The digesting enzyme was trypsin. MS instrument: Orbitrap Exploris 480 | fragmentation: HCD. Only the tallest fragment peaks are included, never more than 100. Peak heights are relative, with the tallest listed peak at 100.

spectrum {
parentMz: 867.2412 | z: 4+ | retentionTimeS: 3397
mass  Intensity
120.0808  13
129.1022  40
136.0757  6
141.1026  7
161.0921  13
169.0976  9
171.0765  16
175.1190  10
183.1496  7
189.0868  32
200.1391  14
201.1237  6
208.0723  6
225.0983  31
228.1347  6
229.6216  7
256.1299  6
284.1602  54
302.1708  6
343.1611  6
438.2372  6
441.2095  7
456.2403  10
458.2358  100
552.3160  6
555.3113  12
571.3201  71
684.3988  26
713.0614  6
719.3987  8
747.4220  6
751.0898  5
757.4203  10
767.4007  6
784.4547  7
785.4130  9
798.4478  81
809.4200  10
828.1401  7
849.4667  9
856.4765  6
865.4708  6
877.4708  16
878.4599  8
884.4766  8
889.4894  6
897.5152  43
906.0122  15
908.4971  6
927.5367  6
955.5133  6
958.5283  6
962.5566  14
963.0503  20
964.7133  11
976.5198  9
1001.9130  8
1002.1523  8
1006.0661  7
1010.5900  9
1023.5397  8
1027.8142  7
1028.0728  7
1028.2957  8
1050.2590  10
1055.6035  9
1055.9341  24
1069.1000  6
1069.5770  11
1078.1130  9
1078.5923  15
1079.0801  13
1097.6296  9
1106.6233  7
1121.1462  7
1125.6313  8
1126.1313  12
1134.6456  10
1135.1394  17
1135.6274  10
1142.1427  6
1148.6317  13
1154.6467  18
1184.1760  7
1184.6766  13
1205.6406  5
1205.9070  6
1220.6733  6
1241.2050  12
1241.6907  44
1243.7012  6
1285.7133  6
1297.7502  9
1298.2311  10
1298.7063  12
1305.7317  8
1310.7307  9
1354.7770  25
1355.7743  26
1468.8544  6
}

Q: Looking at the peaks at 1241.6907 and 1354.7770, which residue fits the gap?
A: A gap of 113.0863 fits leucine or isoleucine (L/I), residue mass 113.0841.

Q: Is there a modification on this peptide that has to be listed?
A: None to report.

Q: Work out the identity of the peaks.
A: int PA-CO at 141.1026; a2 at 161.0921; int PA at 169.0976; b2-H2O at 171.0765; y1 at 175.1190; b2 at 189.0868; int NI-CO at 200.1391; int SL at 201.1237; int NI at 228.1347; y4^2+ at 229.6216; int PAS at 256.1299; b3-H2O at 284.1602; b3 at 302.1708; int PASS at 343.1611; y4-NH3 at 441.2095; y4 at 458.2358; int PASSLV at 555.3113; y5 at 571.3201; y6 at 684.3988; y7 at 798.4478; b9 at 856.4765; y8 at 897.5152; y9 at 1010.5900; y30^3+ at 1055.6035; y30^3+ M+1 at 1055.9341; y10 at 1097.6296; y11 at 1154.6467; y23^2+ at 1241.2050; y12 at 1241.6907; y24^2+ at 1305.7317; y13 at 1354.7770; y13 M+1 at 1355.7743

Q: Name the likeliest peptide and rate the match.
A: {"TSLPASSLVETVANKIKQMILSGSLVNILPGER": "99%"}

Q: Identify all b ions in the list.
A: b2, b3 and b9.

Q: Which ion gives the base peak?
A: The ion y4 gives the peak at m/z 458.2358; it corresponds to the last 4 residues (PGER), charge 1+.

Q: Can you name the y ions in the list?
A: y1, y4, y5, y6, y7, y8, y9, y10, y11, y12, y13, y23, y24 and y30.